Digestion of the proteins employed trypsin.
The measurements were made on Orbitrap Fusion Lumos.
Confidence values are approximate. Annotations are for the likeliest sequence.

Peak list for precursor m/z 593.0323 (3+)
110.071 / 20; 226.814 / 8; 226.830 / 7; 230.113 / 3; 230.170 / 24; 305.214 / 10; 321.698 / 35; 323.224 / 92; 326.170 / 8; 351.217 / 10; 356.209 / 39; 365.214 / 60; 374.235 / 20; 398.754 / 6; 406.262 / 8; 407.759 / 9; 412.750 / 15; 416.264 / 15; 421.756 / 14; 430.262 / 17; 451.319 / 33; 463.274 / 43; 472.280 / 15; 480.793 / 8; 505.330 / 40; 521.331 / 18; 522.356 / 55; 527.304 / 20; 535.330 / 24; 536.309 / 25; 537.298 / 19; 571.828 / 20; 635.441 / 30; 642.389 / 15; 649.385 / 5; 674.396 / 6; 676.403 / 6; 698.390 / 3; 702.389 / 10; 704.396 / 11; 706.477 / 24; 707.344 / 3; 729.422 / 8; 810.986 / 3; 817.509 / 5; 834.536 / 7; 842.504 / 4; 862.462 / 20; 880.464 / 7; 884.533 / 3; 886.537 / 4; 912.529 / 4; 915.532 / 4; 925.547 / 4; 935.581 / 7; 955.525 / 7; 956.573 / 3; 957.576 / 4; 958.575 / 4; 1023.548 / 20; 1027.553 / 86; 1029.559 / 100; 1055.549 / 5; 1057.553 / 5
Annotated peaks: 365.214 (b4++), 522.356 (y2+), 463.274 (b6-H2O++), 505.330 (b2+), 356.209 (b4-H2O++), 321.698 (b3++), 451.319 (y1+), 635.441 (y3+), 536.309 (b7++), 706.477 (y4+), 571.828 (b8++), 110.071 (imm(H)), 527.304 (b7-H2O++), 472.280 (b6++), 412.750 (b5-H2O++), 642.389 (b3+), 421.756 (b5++), 305.214 (tag ion), 729.422 (b4+), 406.262 (b1+), 935.581 (y6+), 834.536 (y5+), 817.509 (y5-NH3+), 842.504 (b5+), 925.547 (b6-H2O+), 230.113 (TQ internal)
Peptide: (+304.21)-TVHSLTQALAK(+304.21)
Confidence: 0.99
Mods: a TMTpro tag on the N-terminus and a TMTpro tag on K11 | Calculated mass: 1776.0755 Da | Share of listed intensity explained: 48% | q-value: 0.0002 | Observed mass: 1776.075 Da | Residues whose order the peaks leave open: none